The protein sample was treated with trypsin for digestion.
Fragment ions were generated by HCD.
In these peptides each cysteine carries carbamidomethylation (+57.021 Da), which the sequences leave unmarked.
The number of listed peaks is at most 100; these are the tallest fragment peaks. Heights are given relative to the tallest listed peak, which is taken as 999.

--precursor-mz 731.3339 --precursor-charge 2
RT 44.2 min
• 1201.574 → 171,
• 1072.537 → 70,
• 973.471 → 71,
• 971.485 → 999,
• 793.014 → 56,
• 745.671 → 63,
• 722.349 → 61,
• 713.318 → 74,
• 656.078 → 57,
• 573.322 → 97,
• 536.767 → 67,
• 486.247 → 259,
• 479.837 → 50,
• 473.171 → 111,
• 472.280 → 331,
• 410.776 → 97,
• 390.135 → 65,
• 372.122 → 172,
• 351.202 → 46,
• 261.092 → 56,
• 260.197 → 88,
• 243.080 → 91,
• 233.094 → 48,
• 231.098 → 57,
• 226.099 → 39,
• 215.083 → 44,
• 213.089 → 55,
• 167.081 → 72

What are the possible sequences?
EMETPDWTPDIK (confidence 99%)

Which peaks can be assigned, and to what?
y2 = 260.20; y4 = 472.28; y5 = 573.32; y8 = 971.49; y8^2+ = 486.25; y9 = 1072.54; y9^2+ = 536.77; y10 = 1201.57; b2 = 261.09; b3 = 390.14; b2-H2O = 243.08; b3-H2O = 372.12; b4-H2O = 473.17; a2 = 233.09; int. PD = 213.09; int. ET = 231.10

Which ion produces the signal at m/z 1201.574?
The signal at m/z 1201.574 is annotated y10: the last 10 residues (ETPDWTPDIK), charge 1+.

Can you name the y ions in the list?
y2, y4, y5, y8, y9 and y10.